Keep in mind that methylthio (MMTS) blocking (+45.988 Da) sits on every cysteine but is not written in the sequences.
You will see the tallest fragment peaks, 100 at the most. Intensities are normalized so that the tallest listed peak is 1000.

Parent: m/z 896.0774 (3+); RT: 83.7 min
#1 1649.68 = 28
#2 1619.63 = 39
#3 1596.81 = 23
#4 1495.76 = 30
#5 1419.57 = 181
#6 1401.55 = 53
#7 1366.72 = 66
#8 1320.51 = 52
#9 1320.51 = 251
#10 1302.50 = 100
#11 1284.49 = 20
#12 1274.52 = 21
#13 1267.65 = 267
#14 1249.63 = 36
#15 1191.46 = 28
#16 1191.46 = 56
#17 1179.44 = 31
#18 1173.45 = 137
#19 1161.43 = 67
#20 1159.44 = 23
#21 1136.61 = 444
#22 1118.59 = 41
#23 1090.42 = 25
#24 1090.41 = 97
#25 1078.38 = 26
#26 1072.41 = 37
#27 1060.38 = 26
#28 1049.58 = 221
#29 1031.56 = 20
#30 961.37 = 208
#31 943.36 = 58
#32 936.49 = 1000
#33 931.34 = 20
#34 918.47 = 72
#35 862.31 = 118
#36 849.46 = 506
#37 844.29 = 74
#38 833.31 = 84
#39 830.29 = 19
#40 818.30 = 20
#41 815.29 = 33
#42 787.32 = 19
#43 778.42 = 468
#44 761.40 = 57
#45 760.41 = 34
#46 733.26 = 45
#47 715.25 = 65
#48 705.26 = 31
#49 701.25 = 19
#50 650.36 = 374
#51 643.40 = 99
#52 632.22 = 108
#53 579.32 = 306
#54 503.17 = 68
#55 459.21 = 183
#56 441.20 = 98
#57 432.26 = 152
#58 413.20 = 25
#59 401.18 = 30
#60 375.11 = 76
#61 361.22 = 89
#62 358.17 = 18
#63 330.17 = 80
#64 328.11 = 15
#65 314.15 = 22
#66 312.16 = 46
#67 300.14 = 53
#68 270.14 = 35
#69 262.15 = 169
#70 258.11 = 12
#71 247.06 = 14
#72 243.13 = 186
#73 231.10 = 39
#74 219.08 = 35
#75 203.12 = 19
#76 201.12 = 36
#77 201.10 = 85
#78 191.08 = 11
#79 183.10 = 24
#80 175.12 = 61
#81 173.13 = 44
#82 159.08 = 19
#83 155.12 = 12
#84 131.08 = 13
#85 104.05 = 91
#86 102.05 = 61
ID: IESEPCQQETEVMSLSAQAFAVSR
Chance of being right: 0.99
Competing matches: n/a
Modifications: only the fixed ones; Theoretical neutral mass: 2685.2084 Da; Error: +0.7 ppm; Protein: Vitellogenin (EOD39_13742, A0A662YPA3); Protein positions: 833-856; Neutral mass: 2685.210 Da; Order taken from the database: I1-E2, P5-C6
Fragment ions:
mz,ion
175.12,y1
262.15,y2
361.22,y3
432.26,y4
579.32,y5
650.36,y6
778.42,y7
849.46,y8
936.49,y9
1049.58,y10
1136.61,y11
1267.65,y12
1366.72,y13
1495.76,y14
1596.81,y15
243.13,b2
330.17,b3
459.21,b4
705.26,b6
833.31,b7
961.37,b8
1090.42,b9
1191.46,b10
1320.51,b11
1419.57,b12
760.41,y7-H2O
761.40,y7-NH3
1031.56,y10-H2O
1118.59,y11-H2O
1249.63,y12-H2O
312.16,b3-H2O
441.20,b4-H2O
943.36,b8-H2O
1072.41,b9-H2O
1173.45,b10-H2O
1302.50,b11-H2O
1619.63,b14-H2O
131.08,int(SA-CO)
159.08,int(SA)
231.10,int(ET)
247.06,int(PC)
258.11,int(QE)
358.17,int(SAQA)
503.17,int(PCQQ)
632.22,int(PCQQE)
733.26,int(PCQQET)
102.05,immonium E
104.05,immonium M

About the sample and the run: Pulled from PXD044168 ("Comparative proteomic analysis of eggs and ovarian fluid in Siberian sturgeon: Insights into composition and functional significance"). The specimen is from Acipenser baerii. The protein sample was treated with trypsin for digestion. Recorded on Orbitrap Exploris 480.